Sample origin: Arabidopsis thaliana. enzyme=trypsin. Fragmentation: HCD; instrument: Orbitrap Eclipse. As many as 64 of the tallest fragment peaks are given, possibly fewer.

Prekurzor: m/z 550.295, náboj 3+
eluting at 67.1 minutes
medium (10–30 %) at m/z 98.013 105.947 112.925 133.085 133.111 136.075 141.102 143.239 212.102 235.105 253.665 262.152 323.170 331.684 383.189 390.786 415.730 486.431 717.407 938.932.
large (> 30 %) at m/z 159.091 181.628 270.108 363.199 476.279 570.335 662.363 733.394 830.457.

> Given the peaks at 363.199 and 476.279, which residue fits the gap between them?
Here the gap is 113.080, a match for leucine or isoleucine (L/I) with its residue mass of 113.084.

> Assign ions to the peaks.
y2 262.152 | y3 363.199 | y4 476.279 | y5 662.363 | y5++ 331.684 | y6 733.394 | y7 830.457 | y7++ 415.730 | b2 235.105 | y5-NH3++ 323.170 | imm(Y) 136.075 | imm(W) 159.091

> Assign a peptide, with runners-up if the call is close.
{"YALQTLEPAWITSR": 0.99}

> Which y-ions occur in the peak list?
y2, y3, y4, y5, y6 and y7.

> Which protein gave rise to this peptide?
Putative ribosomal protein uL16-like, mitochondrial (At2g28815, Q84WZ8), residues 188 to 201 (shared; other genes: 3).

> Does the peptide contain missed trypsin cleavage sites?
Missed sites: 0.